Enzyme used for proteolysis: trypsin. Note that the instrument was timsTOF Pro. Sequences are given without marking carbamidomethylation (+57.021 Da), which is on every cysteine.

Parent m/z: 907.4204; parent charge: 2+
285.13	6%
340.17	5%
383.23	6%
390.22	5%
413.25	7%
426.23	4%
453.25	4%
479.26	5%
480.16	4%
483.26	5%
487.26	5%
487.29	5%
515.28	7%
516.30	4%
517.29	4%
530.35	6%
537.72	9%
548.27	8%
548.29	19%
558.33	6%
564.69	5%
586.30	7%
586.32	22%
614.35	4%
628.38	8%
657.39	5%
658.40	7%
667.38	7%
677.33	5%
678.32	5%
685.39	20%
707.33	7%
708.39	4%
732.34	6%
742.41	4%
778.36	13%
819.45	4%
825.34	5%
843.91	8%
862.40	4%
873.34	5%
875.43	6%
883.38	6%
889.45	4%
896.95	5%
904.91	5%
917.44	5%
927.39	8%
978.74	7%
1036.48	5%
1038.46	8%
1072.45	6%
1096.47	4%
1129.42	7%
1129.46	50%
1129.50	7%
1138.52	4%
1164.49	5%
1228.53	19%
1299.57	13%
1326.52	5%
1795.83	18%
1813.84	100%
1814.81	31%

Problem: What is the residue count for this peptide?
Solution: It has 18 residues.

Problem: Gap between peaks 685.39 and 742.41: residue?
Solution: Taking the difference yields 57.02, in agreement with glycine (G), residue mass 57.02.

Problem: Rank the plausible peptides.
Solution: AGVSSLAVGM(ox)M(ox)TEGTTNR (0.99)

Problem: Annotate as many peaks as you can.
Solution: 390.22 (y3 +TNR), 548.29 (y5 +GT), 677.33 (y6 +E), 778.36 (y7 +T), 1072.45 (y9 +M(ox)M(ox)), 1129.46 (y10 +G), 1228.53 (y11 +V), 1299.57 (y12 +A), 515.28 (b6), 586.32 (b7 +A), 685.39 (b8 +V), 742.41 (b9 +G), 889.45 (b10 +M(ox)), 1036.48 (b11 +M(ox)), 667.38 (b8-H2O), 487.29 (a6), 558.33 (a7), 875.43 (prec-CH4SO^2+), 1813.84 (prec)

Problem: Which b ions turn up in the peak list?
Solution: b6, b7, b8, b9, b10 and b11.

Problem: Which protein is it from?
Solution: M16 family peptidase (CCNA_02661, A0A0H3CB39), residues 543 to 560.